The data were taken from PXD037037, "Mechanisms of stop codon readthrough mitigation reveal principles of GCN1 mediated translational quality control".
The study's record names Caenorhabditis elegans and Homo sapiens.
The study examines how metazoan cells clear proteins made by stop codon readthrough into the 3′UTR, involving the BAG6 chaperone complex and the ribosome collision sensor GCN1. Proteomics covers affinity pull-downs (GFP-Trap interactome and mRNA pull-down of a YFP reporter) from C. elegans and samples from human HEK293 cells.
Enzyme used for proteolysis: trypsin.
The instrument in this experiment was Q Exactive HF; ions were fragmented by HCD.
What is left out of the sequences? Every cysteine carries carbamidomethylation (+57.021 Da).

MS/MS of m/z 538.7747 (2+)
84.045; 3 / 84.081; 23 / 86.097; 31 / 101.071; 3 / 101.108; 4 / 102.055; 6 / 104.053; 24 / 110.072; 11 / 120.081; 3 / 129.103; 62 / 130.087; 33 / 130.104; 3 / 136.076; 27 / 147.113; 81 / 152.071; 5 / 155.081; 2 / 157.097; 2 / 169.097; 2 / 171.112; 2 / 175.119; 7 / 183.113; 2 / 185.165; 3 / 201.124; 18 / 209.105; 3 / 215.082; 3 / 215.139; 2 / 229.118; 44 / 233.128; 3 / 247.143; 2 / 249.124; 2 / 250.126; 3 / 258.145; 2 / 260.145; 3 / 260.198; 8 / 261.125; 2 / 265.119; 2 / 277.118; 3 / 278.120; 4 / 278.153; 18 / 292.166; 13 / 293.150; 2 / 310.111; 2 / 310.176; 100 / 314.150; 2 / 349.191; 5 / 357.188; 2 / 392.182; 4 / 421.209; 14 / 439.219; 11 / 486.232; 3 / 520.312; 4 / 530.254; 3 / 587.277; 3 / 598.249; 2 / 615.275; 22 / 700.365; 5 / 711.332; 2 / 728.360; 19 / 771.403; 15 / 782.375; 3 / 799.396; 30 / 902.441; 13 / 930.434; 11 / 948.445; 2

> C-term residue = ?
K, lysine.

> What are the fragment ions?
y1 +K 147.113 | y2 +M 278.153 | y3 +A 349.191 | b3 +RAE 357.188 | b4 +E 486.232 | b5 +E 615.275 | b6 +L 728.360 | b7 +A 799.396 | b8 +M 930.434 | y1-H2O 129.103 | y1-NH3 130.087 | y2-H2O 260.145 | y2-NH3 261.125 | y8-H2O 902.441 | b5-NH3 598.249 | b6-NH3 711.332 | b7-NH3 782.375 | a5 587.277 | a6 700.365 | a7 771.403 | precursor-NH3 2+ 530.254 | imm(E-H2O) 84.045 | imm(K-NH3) 84.081 | imm(L/I) 86.097 | imm(K) 101.108 | imm(E) 102.055 | imm(M) 104.053

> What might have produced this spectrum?
RAEEELAMK
Assignment confidence: firm, 99%

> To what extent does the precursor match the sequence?
Theory gives m/z 538.7739; the error is then +1.5 ppm.

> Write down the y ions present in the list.
y1, y2 and y3.